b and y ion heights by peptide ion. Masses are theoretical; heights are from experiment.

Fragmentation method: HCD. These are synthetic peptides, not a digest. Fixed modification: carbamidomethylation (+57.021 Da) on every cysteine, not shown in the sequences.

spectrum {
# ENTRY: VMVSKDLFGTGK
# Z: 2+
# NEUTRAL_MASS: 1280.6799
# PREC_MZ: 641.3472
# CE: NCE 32
> 147.11(45) y(1)
> 204.13(15) y(2)
> 231.12(100) b(2)
> 305.18(10) y(3)
> 330.18(9) b(3)
> 362.20(20) y(4)
> 417.22(8) b(4)
> 433.24(6) y(8)^2
> 476.76(23) y(9)^2
> 509.27(24) y(5)
> 526.29(51) y(10)^2
> 545.31(10) b(5)
> 591.81(44) y(11)^2
> 622.36(23) y(6)
> 660.34(5) b(6)
> 737.38(42) y(7)
> 773.42(5) b(7)
> 865.48(27) y(8)
> 952.51(93) y(9)
> 1051.58(68) y(10)
> 1135.58(5) b(11)
> 1182.62(9) y(11)
}

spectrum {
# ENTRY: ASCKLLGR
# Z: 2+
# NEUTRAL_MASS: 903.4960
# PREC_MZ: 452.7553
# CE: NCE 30
> 159.08(11) b(2)
> 175.12(9) y(1)
> 232.14(25) y(2)
> 293.71(9) y(5)^2
> 319.11(6) b(3)
> 345.22(49) y(3)
> 373.72(71) y(6)^2
> 417.24(79) y(7)^2
> 447.20(3) b(4)
> 458.31(100) y(4)
> 560.29(12) b(5)
> 586.40(67) y(5)
> 673.37(4) b(6)
> 730.39(1) b(7)
> 746.43(41) y(6)
> 833.47(6) y(7)
}

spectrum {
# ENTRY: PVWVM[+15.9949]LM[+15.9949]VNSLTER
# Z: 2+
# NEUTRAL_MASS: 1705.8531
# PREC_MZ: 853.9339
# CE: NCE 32
> 175.12(20) y(1)
> 197.13(89) b(2)
> 304.16(6) y(2)
> 383.21(100) b(3)
> 405.21(18) y(3)
> 482.28(40) b(4)
> 518.29(12) y(4)
> 605.33(21) y(5)
> 613.30(7) y(10)^2
> 629.31(20) b(5)
> 662.83(2) y(11)^2
> 719.37(46) y(6)
> 742.40(8) b(6)
> 755.87(9) y(12)^2
> 818.44(52) y(7)
> 889.43(5) b(7)
> 965.47(40) y(8)
> 1078.56(51) y(9)
> 1225.59(43) y(10)
> 1324.66(27) y(11)
> 1510.74(12) y(12)
}

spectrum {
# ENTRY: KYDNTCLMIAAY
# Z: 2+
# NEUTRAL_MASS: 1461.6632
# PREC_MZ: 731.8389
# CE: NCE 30
> 182.08(75) y(1)
> 253.12(52) y(2)
> 324.16(10) y(3)
> 391.66(5) b(6)^2
> 407.19(1) b(3)
> 437.24(3) y(4)
> 448.20(18) b(7)^2
> 513.72(21) b(8)^2
> 521.24(3) b(4)
> 570.26(10) b(9)^2
> 605.78(7) b(10)^2
> 622.28(4) b(5)
> 782.31(12) b(6)
> 895.40(51) b(7)
> 1026.44(100) b(8)
> 1139.52(35) b(9)
> 1210.56(25) b(10)
> 1281.60(8) b(11)
}